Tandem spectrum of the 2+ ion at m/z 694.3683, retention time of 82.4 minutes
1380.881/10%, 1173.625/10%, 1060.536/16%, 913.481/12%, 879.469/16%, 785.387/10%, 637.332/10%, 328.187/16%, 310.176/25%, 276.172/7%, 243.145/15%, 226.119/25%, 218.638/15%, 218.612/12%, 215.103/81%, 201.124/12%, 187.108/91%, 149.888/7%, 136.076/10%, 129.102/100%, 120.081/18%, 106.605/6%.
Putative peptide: DVIFKDFVNKY
Match probability: 99%
Could also be: -
Error: +2.7 ppm | Intensity explained: 59% | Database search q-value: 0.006 | Taxon: Homo sapiens | Observed mass: 1386.722 Da | Residues the ladder does not order: D1-V2, D6-N9, K10-Y11
Marked peaks: a2 (187.108), b2 (215.103), y2 (310.176), imm F (120.081), b3 (328.187), y8 (1060.536), internal NK (243.145), y7 (913.481), imm Y (136.076), y6 (785.387), y9 (1173.625), internal FK (276.172)

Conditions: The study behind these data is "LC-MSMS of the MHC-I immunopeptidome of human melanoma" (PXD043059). Sample: Homo sapiens. Sample details: extract: MHC class I immunoprecipitated peptides. There was no protease digestion in this experiment. The peptides were measured on orbitrap.